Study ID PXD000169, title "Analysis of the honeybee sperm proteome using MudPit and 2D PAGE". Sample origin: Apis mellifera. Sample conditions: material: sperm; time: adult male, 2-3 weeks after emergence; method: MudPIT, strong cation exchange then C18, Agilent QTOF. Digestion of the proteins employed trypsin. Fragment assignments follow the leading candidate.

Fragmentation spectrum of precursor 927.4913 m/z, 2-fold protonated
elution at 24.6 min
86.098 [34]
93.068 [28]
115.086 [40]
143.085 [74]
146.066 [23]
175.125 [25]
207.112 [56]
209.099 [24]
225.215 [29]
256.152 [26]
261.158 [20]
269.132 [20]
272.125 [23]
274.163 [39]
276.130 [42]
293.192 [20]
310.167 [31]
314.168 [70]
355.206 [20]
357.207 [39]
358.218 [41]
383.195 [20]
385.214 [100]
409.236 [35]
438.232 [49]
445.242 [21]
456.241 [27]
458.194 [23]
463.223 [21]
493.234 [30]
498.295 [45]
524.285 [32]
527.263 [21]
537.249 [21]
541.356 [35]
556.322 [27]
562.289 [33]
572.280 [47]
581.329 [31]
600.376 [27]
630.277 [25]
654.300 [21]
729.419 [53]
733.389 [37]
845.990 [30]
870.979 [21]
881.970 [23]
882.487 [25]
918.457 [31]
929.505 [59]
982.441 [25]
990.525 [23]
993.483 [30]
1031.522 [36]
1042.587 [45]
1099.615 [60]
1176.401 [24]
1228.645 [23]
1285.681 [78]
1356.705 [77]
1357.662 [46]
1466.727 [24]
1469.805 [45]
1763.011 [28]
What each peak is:
y1	175.125
y5	600.376
y6	729.419
y8	929.505
y9	1042.587
y10	1099.615
y11	1228.645
y12	1285.681
y13	1356.705
y14	1469.805
b2	143.085
b3	272.125
b4	385.214
b5	498.295
a2	115.086
int. AEL	314.168
imm(L/I)	86.098
Best candidate: AAELLAGEGIEAEVVNLR
Confidence in the match: strong
Also possible: none close
Modified residues: none | Theoretical neutral mass: 1852.9894 Da | Precursor error: -11.5 ppm | Matched intensity: 39% | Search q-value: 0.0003 | Protein: Pyruvate dehydrogenase E1 component subunit beta (LOC412522, A0A7M7RBA3) | Protein's organism: Apis mellifera